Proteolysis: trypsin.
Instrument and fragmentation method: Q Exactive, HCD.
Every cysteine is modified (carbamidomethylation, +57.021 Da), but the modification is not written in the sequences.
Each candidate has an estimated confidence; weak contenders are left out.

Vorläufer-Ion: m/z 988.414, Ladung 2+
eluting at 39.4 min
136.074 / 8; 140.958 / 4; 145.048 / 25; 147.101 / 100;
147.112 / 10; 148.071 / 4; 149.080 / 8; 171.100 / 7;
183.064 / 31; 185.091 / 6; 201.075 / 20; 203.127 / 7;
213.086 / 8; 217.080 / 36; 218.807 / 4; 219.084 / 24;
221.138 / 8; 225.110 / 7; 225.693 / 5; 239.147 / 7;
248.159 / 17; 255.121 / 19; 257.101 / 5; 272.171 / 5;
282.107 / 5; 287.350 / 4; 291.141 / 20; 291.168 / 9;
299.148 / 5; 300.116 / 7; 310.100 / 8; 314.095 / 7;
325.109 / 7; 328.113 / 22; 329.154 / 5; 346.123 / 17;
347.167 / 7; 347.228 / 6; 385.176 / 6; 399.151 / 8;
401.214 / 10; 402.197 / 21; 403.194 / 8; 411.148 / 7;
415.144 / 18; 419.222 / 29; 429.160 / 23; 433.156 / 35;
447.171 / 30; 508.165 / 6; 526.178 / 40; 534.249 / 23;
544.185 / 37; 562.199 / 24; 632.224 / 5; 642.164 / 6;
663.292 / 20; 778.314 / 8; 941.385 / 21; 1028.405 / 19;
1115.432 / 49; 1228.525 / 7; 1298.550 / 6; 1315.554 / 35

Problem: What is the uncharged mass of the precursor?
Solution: 1974.813 Da, calculated as (m/z − 1.00728) × 2.

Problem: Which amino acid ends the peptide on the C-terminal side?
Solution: Lysine, symbol K.

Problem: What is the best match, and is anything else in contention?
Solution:
* [Acetyl]-STDTDVSLSSYDEDQGSK: 99%

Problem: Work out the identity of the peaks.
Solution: 1115.432: y10; 544.185: b5-H2O; 217.080: int(TD); 433.156: int(TDTD); 1315.554: y12; 447.171: b4; 419.222: y4; 562.199: b5; 534.249: y5; 429.160: b4-H2O; 328.113: b3-H2O; 941.385: y8; 402.197: y4-NH3; 663.292: y6; 1028.405: y9; 346.123: b3; 147.112: y1; 401.214: y4-H2O; 291.168: y3; 778.314: y7; 213.086: b2-H2O; 136.074: imm. Y; 1228.525: y11; 1298.550: y12-NH3

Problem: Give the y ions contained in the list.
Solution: y1, y3, y4, y5, y6, y7, y8, y9, y10, y11 and y12.

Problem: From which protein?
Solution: HIG1 hypoxia inducible domain family member 1A (HIGD1A, A0A8D0W5D7), residues 2 to 19.

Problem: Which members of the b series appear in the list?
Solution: b3, b4 and b5.

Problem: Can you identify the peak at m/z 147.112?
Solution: The m/z 147.112 peak is y1, meaning the last residue (K), charge 1+.